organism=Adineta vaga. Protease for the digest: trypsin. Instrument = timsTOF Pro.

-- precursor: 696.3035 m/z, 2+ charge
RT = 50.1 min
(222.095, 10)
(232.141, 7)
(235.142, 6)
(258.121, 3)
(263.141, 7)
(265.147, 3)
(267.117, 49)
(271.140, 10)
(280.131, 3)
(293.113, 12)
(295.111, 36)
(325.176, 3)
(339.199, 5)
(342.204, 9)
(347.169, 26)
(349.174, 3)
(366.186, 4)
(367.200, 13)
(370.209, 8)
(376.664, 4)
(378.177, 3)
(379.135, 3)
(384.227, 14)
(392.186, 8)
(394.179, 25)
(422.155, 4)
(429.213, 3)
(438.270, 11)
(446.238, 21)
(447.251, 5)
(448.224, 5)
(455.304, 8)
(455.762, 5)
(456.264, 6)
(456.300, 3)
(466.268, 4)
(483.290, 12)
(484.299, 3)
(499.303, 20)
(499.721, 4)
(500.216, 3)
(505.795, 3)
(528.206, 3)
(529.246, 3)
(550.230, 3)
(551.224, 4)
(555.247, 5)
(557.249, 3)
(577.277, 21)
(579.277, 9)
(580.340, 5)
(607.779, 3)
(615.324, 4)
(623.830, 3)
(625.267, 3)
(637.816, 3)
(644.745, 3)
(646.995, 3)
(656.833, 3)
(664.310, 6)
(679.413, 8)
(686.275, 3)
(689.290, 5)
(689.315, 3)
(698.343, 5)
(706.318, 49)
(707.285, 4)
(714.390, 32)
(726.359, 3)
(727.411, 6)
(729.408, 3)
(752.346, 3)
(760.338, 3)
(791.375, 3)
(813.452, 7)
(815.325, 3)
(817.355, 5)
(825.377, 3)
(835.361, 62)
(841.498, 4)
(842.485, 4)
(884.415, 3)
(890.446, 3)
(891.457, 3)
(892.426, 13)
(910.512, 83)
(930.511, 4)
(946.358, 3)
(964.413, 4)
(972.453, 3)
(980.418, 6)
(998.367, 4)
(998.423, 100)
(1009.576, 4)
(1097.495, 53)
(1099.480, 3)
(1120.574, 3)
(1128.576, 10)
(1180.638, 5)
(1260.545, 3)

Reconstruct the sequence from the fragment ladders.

With m/z 696.3035 and charge 2+, the precursor has a neutral mass of 1390.592 Da.

y series from the C-terminal end, starting value H2O + H+ (19.018):
y2 232.141: +213.123 = possibly G + R, or N + V
y3 347.169: +115.028 = D
y4 446.238: +99.069 = V
y5 577.277: +131.039 = M
y6 706.318: +129.041 = E
y7 835.361: +129.043 = E
y8 998.423: +163.062 = Y
y9 1097.495: +99.072 = V
y10 1260.545: +163.050 = Y
Delta mass, final y ion to intact peptide (MH+): 131.05 = M

Take a proton (1.007) as the start and read the b series from the N-terminus:
b2 295.111: +294.104 = possibly F + M(+15.99), or M + Y
b3 394.179: +99.068 = V
b4 557.249: +163.070 = Y
b5 686.275: +129.026 = E
b6 815.325: +129.050 = E
b7 946.358: +131.033 = M

Partial sequence: MYVYEEMVD[gap 213.123].

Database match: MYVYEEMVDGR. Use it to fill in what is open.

Gap 213.123 -> GR (213.123)
The peptide's calculated mass is 1390.590 Da.

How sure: 99%
Fragment matches:
232.141,y2
347.169,y3
446.238,y4
577.277,y5
706.318,y6
835.361,y7
998.423,y8
499.721,y8 2+
1097.495,y9
1260.545,y10
295.111,b2
394.179,b3
557.249,b4
686.275,b5
815.325,b6
946.358,b7
429.213,y4-NH3
280.131,y5-H2O 2+
689.290,y6-NH3
817.355,y7-H2O
980.418,y8-H2O
267.117,a2
366.186,a3
529.246,a4
235.142,int(YV-CO)
263.141,int(YV)
293.113,int(YE)
422.155,int(YEE)
555.247,int(YVYE)